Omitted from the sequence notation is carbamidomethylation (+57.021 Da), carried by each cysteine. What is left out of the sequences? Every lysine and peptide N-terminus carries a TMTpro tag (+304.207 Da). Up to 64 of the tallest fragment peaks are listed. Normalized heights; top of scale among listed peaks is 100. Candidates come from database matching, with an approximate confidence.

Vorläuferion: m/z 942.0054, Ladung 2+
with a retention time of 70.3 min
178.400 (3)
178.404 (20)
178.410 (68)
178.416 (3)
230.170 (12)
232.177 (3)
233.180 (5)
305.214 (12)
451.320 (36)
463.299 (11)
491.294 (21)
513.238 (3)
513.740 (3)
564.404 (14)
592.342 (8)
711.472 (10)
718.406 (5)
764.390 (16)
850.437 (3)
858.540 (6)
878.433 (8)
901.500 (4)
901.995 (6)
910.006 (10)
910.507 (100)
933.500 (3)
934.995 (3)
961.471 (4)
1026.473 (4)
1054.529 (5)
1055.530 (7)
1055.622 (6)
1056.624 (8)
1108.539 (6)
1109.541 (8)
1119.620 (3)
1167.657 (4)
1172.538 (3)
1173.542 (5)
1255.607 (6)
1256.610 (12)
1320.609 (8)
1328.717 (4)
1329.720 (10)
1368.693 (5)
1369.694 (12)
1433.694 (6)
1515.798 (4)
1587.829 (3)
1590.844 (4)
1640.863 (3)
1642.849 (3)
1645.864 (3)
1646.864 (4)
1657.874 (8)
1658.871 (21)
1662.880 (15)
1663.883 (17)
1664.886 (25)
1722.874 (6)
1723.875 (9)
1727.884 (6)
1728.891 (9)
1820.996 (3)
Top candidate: WTGDNM(ox)FFIK 0.99
Molecular formula: C76[13C]14H133N15[15N]4O22S | Error: +1.0 ppm | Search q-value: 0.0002 | Observed mass: 1881.996 Da | Residues whose order the peaks leave open: G3-D4
Matched peaks:
178.400 (3) = ?
178.404 (20) = ?
178.410 (68) = ?
178.416 (3) = ?
230.170 (12) = ?
232.177 (3) = ?
233.180 (5) = ?
305.214 (12) = tag ion
451.320 (36) = y1
463.299 (11) = a1
491.294 (21) = b1
513.238 (3) = ?
513.740 (3) = ?
564.404 (14) = y2
592.342 (8) = b2
711.472 (10) = y3
718.406 (5) = ?
764.390 (16) = b4
850.437 (3) = a5
858.540 (6) = y4
878.433 (8) = b5
901.500 (4) = ?
901.995 (6) = ?
910.006 (10) = precursor-CH4SO²⁺
910.507 (100) = ?
933.500 (3) = precursor-NH3²⁺
934.995 (3) = ?
961.471 (4) = b6-CH4SO
1026.473 (4) = ?
1054.529 (5) = ?
1055.530 (7) = ?
1055.622 (6) = y6-CH4SO
1056.624 (8) = ?
1108.539 (6) = b7-CH4SO
1109.541 (8) = b7-CH4SO+i
1119.620 (3) = y6
1167.657 (4) = ?
1172.538 (3) = b7
1173.542 (5) = ?
1255.607 (6) = b8-CH4SO
1256.610 (12) = ?
1320.609 (8) = ?
1328.717 (4) = y9-CH4SO
1329.720 (10) = ?
1368.693 (5) = b9-CH4SO
1369.694 (12) = ?
1433.694 (6) = ?
1515.798 (4) = ?
1587.829 (3) = ?
1590.844 (4) = ?
1640.863 (3) = ?
1642.849 (3) = ?
1645.864 (3) = ?
1646.864 (4) = ?
1657.874 (8) = ?
1658.871 (21) = ?
1662.880 (15) = ?
1663.883 (17) = ?
1664.886 (25) = ?
1722.874 (6) = ?
1723.875 (9) = ?
1727.884 (6) = ?
1728.891 (9) = ?
1820.996 (3) = ?

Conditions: The biological source of the sample is Homo sapiens. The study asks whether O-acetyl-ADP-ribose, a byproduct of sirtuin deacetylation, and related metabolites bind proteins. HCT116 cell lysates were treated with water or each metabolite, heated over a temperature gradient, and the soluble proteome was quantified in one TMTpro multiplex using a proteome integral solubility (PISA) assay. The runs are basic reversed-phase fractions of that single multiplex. Sample conditions: strain: HCT116; material: cell lysate; extract: soluble fraction after 48-58 °C heat gradient; multiplexed treatments: water control, O-acetyl-ADP-ribose, ADP-ribose, nicotinamide, NAD, AMP (1 mM each). enzyme=trypsin. The mass spectrometer used was Orbitrap Fusion Lumos, with HCD as the fragmentation method.